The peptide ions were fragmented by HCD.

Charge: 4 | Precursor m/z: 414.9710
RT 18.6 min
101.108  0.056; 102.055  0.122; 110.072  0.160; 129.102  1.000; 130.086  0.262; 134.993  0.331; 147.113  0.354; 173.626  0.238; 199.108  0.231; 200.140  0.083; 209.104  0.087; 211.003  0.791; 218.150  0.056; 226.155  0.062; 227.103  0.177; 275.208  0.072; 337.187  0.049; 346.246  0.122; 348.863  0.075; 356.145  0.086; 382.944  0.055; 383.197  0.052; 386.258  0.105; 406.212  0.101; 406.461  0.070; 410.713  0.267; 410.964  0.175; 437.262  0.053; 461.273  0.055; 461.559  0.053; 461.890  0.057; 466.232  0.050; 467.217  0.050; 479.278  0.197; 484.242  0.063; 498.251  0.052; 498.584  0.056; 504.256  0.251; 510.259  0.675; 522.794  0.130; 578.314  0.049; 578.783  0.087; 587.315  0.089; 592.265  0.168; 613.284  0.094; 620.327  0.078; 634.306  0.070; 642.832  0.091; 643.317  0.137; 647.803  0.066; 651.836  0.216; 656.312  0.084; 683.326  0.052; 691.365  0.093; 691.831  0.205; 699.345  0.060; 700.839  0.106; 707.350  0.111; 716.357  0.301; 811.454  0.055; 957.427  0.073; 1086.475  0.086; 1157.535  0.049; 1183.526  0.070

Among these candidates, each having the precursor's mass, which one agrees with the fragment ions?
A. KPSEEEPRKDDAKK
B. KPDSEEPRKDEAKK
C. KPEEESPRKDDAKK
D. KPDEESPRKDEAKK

Select C (KPEEESPRKDDAKK). Matched ions (b and y): 13 for A, 11 for B, 19 for C and 11 for D.

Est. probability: 0.99
Peak identities: y1 = 147.113, y2 = 275.208, y3 = 346.246, y3++ = 173.626, y4 = 461.273, y8++ = 479.278, y9++ = 522.794, y9+++ = 348.863, y10++ = 587.315, y11++ = 651.836, y12++ = 716.357, y13+++ = 510.259, y13++++ = 382.944, b2 = 226.155, b4 = 484.242, b5 = 613.284, b11++ = 656.312, b12++ = 691.831, b12+++ = 461.559, b13+++ = 504.256, y1-H2O = 129.102, y1-NH3 = 130.086, y10-H2O++ = 578.314, y11-H2O++ = 642.832, y11-NH3++ = 643.317, y12-H2O++ = 707.350, b3-H2O = 337.187, b4-H2O = 466.232, b4-NH3 = 467.217, b11-NH3++ = 647.803, a1 = 101.108, prec-NH3++++ = 410.713, int(PE-CO) = 199.108, int(AK) = 200.140, int(PE) = 227.103, int(PEE) = 356.145, imm(E) = 102.055, y13++++ isotope = 383.197, prec-NH3++++ isotope = 410.964, b12+++ isotope = 461.890